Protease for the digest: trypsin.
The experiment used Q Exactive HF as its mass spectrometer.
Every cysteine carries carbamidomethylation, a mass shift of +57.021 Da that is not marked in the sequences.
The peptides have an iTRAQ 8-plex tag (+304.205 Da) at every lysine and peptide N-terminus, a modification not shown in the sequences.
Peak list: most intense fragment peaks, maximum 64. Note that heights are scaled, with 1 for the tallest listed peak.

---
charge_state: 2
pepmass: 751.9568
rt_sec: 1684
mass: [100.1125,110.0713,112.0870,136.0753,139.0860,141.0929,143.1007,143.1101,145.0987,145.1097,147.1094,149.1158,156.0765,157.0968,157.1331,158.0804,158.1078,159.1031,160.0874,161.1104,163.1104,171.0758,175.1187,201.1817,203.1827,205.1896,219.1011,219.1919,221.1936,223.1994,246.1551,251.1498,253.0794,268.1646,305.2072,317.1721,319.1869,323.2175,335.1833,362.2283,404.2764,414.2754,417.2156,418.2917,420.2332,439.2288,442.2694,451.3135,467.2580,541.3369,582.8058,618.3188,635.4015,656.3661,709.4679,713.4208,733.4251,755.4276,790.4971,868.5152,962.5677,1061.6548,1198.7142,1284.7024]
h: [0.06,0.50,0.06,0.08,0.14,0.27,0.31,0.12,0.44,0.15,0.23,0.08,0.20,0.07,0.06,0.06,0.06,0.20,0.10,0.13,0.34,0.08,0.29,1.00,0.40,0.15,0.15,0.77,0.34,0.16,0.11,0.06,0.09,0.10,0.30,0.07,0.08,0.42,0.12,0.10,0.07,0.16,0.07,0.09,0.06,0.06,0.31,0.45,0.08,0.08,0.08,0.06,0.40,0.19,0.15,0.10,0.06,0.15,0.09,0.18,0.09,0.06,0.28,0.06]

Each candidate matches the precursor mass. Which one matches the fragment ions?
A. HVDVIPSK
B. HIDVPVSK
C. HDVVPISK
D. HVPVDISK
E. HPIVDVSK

A, i.e. HVDVIPSK.

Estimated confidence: high
Fragment matches: imm(H) = 110.0713 | y1 = 451.3135 | y3 = 635.4015 | b1 = 442.2694 | b3 = 656.3661 | b5 = 868.5152 | a1 = 414.2754 | b4 = 755.4276 | y6 = 962.5677 | b2 = 541.3369 | y7 = 1061.6548